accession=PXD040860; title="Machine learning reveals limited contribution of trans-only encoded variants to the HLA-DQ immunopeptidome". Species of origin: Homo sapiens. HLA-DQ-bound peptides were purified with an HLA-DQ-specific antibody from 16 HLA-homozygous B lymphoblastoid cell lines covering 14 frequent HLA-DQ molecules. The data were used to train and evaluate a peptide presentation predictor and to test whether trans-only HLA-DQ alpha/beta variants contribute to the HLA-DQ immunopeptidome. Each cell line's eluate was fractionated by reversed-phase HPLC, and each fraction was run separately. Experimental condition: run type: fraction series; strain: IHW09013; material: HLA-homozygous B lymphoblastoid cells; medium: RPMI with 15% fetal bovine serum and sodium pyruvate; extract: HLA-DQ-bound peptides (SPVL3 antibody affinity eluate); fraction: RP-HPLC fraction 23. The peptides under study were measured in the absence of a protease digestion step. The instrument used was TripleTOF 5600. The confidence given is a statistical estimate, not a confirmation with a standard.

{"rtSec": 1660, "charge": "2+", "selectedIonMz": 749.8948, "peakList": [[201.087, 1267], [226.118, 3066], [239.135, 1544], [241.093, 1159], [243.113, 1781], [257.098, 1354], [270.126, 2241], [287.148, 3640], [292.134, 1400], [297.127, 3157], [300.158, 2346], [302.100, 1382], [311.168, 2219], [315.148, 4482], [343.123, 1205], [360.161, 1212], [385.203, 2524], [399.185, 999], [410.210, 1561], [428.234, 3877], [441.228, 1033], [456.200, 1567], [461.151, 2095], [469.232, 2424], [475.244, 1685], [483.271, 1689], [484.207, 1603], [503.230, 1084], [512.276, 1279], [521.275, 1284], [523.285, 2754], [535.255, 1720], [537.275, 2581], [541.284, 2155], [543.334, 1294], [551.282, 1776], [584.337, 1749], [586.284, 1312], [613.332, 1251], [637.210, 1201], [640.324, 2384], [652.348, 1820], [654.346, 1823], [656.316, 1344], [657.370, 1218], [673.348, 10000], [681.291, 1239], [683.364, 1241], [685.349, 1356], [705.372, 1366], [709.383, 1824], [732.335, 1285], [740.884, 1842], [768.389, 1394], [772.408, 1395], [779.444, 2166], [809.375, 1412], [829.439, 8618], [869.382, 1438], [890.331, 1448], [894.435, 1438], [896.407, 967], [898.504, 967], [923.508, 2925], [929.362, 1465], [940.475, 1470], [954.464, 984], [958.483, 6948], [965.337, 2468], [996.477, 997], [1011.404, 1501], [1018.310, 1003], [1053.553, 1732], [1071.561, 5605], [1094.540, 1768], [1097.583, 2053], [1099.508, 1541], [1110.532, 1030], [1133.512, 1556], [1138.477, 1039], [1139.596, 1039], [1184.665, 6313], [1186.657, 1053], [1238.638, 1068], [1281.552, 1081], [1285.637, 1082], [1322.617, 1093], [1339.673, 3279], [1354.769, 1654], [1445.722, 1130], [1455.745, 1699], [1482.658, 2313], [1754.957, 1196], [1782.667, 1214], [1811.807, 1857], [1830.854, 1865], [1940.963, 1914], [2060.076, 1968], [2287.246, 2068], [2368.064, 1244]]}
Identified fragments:
673.348: y6
772.408: y7
829.439: y8
958.483: y9
1071.561: y10
1184.665: y11
315.148: b2
428.234: b3
923.508: b8
705.372: b12++
656.316: y6-NH3
940.475: y9-H2O
1053.553: y10-H2O
652.348: b5-H2O
709.383: b6-H2O
287.148: a2
740.884: parent-H2O++
300.158: int(LEG)
385.203: int(PMR)
Leading candidate: QWLLEGVPMRQAA - 99%
Modifications: none
Chemical formula: C67H107N19O18S
Monoisotopic mass: 1497.7762 Da
Error: -0.8 ppm
Matched intensity: 35%
Backbone bonds with an ion: 8 of 12
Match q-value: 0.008
Stretches of unproven order: Q1-W2, M9-A12